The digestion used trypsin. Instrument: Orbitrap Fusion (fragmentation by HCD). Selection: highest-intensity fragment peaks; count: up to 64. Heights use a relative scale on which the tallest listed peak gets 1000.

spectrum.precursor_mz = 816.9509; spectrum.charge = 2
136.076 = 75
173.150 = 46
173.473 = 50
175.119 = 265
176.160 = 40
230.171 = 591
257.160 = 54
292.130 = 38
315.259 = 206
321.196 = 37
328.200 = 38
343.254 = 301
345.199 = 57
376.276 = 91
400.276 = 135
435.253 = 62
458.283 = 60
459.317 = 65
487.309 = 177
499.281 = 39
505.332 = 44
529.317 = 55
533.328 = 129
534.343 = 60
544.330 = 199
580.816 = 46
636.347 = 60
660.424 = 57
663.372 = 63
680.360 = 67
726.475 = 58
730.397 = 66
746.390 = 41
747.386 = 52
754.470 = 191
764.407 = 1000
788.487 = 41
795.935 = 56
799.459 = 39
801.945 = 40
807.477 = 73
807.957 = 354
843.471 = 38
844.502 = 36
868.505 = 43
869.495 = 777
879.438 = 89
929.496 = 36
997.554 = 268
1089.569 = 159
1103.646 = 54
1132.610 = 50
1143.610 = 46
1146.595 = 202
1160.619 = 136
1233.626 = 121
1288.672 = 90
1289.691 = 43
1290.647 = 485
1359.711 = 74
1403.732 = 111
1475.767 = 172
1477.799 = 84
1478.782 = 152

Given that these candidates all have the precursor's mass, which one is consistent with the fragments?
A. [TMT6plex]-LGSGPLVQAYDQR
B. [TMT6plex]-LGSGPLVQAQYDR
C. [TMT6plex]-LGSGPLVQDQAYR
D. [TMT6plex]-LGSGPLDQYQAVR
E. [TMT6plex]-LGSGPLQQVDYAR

Answer: D
Looking at matched b and y ions, we get 11 for A, 11 for B, 11 for C, 18 for D and 11 for E.

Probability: 99%
Peak annotations: 136.076: immonium Y | 175.119: y1+ | 230.171: tag ion | 257.160: y2-NH3+ | 292.130: internal-QY | 315.259: a1+ | 328.200: y3-NH3+ | 343.254: b1+ | 400.276: b2+ | 459.317: a3+ | 487.309: b3+ | 544.330: b4+ | 636.347: y5+ | 726.475: a6+ | 747.386: y6-NH3+ | 754.470: b6+ | 764.407: y6+ | 869.495: b7+ | 879.438: y7+ | 997.554: b8+ | 1089.569: y9+ | 1146.595: y10+ | 1160.619: b9+ | 1233.626: y11+ | 1288.672: b10+ | 1290.647: y12+ | 1359.711: b11+